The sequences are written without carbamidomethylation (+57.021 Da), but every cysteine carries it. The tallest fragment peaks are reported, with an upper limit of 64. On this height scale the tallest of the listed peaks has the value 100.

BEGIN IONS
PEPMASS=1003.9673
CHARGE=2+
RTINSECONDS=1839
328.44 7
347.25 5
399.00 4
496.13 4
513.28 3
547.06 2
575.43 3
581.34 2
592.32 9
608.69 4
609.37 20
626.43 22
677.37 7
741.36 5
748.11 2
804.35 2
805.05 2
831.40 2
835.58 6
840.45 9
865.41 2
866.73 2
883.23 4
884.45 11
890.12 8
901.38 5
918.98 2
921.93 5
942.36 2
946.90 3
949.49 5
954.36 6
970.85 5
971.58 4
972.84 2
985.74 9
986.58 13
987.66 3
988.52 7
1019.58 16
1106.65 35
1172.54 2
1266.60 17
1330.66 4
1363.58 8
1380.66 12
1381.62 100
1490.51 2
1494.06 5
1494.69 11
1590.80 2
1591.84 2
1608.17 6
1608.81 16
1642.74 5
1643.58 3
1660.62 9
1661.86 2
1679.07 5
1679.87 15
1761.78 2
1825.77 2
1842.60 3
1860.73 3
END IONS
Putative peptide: NNVANIN[+0.9840]CSPSGTCGITVK
Confidence: very high, 99%
Lower-ranked matches: none
Modifications: deamidation on N7
Molecular formula: C80H135N25O31S2
Mass error: +0.2 ppm
Explained intensity: 74%
Bond coverage: 14 of 18
Observed mass: 2005.920 Da
Peaks accounted for: 1381.62 is y13; 1106.65 is y11; 626.43 is b6; 609.37 is b6-NH3; 1266.60 is y12; 1608.81 is y15; 1019.58 is y10; 1679.87 is y16; 1494.69 is y14; 884.45 is b8-NH3; 1660.62 is b16; 840.45 is y16++; 1363.58 is y13-H2O; 890.12 is y17++; 677.37 is y6; 988.52 is b9; 328.44 is b3; 835.58 is y8; 901.38 is b8; 741.36 is b7; 1642.74 is b16-H2O; 347.25 is y3; 1330.66 is b13; 971.58 is b9-NH3; 496.13 is b5-NH3; 513.28 is b5; 1643.58 is b16-H2O 13C; 1860.73 is b18; 805.05 is y15++; 1172.54 is b11; 1761.78 is b17; 1590.80 is y15-H2O; 1490.51 is b14

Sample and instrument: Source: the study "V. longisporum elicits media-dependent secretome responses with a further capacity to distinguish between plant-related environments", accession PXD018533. The sample was prepared from Verticillium longisporum. The sample: strain: Vl43; material: culture supernatant (exoproteome); medium: simulated xylem medium; time: 4 days in test medium after 4 days pre-culture. Digestion enzyme: trypsin. Instrument = LTQ Orbitrap Velos; fragmentation = CID. Fragment masses are of low resolution, good to about 0.5 m/z.